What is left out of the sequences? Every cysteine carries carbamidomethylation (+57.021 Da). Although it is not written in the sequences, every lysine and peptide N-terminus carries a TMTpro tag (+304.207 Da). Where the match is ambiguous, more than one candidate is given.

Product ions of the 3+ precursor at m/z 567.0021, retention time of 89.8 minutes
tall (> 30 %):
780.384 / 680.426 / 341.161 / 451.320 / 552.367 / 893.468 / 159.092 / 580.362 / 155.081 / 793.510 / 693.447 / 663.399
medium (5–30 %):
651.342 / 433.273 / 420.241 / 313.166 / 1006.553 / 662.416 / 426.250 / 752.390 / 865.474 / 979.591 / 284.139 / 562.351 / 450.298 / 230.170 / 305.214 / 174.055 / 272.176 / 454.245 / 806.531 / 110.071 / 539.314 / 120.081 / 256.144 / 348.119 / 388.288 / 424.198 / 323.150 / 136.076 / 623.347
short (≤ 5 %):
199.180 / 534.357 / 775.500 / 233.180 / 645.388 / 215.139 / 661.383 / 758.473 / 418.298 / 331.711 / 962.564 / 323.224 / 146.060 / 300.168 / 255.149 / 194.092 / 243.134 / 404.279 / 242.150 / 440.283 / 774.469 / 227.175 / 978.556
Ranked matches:
  QW(+31.99)ELLLEK (confidence 90%)
PTMs: dioxidation on W2
Precursor mass error: -0.3 ppm
Cleavages seen: 7 of 7
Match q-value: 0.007
Observed mass: 1697.984 Da
Stretches of unproven order: none
What each peak is:
451.32	y1
580.36	y2
693.45	y3
806.53	y4
433.27	b1
651.34	b2
780.38	b3
893.47	b4
1006.55	b5
562.35	y2-H2O
623.35	a2
752.39	a3
865.47	a4
978.56	a5
199.18	internal LL-CO
215.14	internal EL-CO
227.18	internal LL
243.13	internal EL
348.12	internal W(+31.99)E
159.09	imm. W
305.21	tag ion

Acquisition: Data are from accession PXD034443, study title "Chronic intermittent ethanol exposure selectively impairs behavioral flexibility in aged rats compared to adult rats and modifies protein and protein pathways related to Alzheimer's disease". Sample from Rattus norvegicus. Recorded for this sample: material: hippocampus; time: young adult (8 weeks old at start); tmt mix: ethanol gavage and water gavage rats; fraction: 9. Proteolytic enzyme: trypsin. Which instrument? Q Exactive HF.